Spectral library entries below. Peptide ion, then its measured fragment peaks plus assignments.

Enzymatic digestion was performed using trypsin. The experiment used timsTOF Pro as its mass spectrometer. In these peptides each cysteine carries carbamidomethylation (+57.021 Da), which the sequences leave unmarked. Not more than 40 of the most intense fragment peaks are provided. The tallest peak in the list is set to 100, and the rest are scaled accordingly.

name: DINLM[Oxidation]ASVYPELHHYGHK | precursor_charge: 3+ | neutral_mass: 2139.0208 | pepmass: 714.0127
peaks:
343.1591 | 11 [b3+]; 375.1661 | 5 [int(NLM[Oxidation])]; 376.1702 | 7; 387.1665 | 7; 428.2490 | 4 [a4+]; 456.2440 | 6 [b4+];
494.2660 | 4; 550.2316 | 4; 600.6375 | 5; 603.2815 | 7 [b5+]; 614.2967 | 8; 625.3029 | 5;
634.6440 | 5; 640.8121 | 26 [y10++]; 641.3132 | 35 [y5+]; 651.6291 | 5; 676.3027 | 5; 777.3676 | 11 [int(PELHHY)];
794.3845 | 5; 810.8890 | 10; 811.9061 | 9; 815.9045 | 5; 891.4548 | 6 [y7+]; 900.4419 | 7;
904.4377 | 4; 924.9552 | 5; 956.4562 | 4 [y16++]; 989.4512 | 4; 1099.5349 | 14 [y9-H2O+]; 1117.5518 | 100 [y9+];
1280.6139 | 10 [y10+]; 1466.7212 | 29 [y12+]; 1518.7479 | 8; 1521.7288 | 6; 1537.7491 | 45 [y13+]; 1684.7815 | 32 [y14+];
1734.8918 | 8; 1749.8685 | 6; 1779.8745 | 8 [y15-H2O+]; 1911.9070 | 14 [y16+]
//
Estimated probability: 0.99